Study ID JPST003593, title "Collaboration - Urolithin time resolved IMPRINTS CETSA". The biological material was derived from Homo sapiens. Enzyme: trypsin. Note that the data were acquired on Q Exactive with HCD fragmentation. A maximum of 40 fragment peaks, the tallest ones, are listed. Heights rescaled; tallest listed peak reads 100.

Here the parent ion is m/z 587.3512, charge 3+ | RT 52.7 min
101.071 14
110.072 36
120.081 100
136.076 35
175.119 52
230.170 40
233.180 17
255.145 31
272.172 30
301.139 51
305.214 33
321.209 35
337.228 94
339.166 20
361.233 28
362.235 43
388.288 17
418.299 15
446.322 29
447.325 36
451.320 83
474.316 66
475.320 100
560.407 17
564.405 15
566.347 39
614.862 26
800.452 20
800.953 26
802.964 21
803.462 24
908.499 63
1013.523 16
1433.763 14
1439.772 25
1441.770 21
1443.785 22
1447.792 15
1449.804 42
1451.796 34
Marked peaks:
imm. Q	101.071
imm. F	120.081
y1+	175.119
y2-NH3+	255.145
y2+	272.172
tag ion	305.214
b5++	614.862
y7+	908.499
Best hit: [TMTpro]-K[TMTpro]DFTQLFPR, confident, 98%
Modifications: a TMTpro tag on the N-terminus and a TMTpro tag on K1 | Theoretical neutral mass: 1759.0278 Da | Precursor error: +2.3 ppm | Matched intensity: 24% | Bond coverage: 4 of 8 | Source protein: Mitogen-activated protein kinase 13 (MAPK13, O15264) | Residues: 268-276 | Species: Homo sapiens | Stretches of unproven order: K1-D2, F3-Q5, L6-F7